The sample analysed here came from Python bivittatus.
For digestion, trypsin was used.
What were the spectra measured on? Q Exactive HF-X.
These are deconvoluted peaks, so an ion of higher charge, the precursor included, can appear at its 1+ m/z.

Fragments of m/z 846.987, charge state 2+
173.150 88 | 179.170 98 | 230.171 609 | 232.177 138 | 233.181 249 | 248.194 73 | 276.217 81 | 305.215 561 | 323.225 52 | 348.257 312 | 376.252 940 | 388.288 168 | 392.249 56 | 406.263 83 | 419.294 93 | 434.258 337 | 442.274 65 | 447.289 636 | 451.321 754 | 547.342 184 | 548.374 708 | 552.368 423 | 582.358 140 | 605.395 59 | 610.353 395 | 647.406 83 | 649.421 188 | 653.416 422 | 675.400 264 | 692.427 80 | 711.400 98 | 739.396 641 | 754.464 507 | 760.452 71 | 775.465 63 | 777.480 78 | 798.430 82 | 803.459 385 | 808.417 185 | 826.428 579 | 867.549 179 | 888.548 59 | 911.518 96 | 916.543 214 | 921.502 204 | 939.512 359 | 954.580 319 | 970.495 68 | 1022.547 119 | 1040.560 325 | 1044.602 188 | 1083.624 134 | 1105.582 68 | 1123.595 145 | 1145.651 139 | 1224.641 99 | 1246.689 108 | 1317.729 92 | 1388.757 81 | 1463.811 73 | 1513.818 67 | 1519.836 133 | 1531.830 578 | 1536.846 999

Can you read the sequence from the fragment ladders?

Converting the precursor at m/z 846.987 (2+) to neutral mass gives 1691.959 Da.

Reading from the C-terminal end, the y series starts at water plus a proton (19.018):
y1 451.321: +432.303 = K(+304.21)
y2 552.368: +101.047 = T
y3 653.416: +101.048 = T
y4 754.464: +101.048 = T
y5 867.549: +113.085 = L/I
y6 954.580: +87.031 = S
y7 1083.624: +129.044 = E
y8 1246.689: +163.065 = Y
y9 1317.729: +71.040 = A
Mass difference, last y ion to MH+: 375.24 = A with the terminal +304.21

Beginning at a proton (1.007), read the b ions from the N-terminus:
b1 376.252: +375.245 = A with the terminal +304.21
b2 447.289: +71.037 = A
b3 610.353: +163.064 = Y
b4 739.396: +129.043 = E
b5 826.428: +87.032 = S
b6 939.512: +113.084 = L/I
b7 1040.560: +101.048 = T
End of the b ladder to MH+ - H2O: 634.40 = an unresolved gap

With a calculated mass of 1691.959 Da, [TMTpro]-AAYESLTTTK[TMTpro] is the matched peptide. The steps do not tell L from I, so the letters chosen there are not shown by the ladders.

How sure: secure, 99%
Peaks accounted for: {"b1": 376.25, "y1": 451.32, "b4": 739.40, "b2": 447.29, "b5": 826.43, "intact tag": 305.22, "y4": 754.46, "y2": 552.37, "y3": 653.42, "b3": 610.35, "b6": 939.51, "b7": 1040.56, "y6": 954.58, "a1": 348.26, "b6-H2O": 921.50, "b5-H2O": 808.42, "y5": 867.55, "b8-H2O": 1123.60, "a3": 582.36, "y7": 1083.62, "b7-H2O": 1022.55, "y8": 1246.69, "b9-H2O": 1224.64, "a4": 711.40, "a6": 911.52, "a2": 419.29, "y9": 1317.73, "a5": 798.43}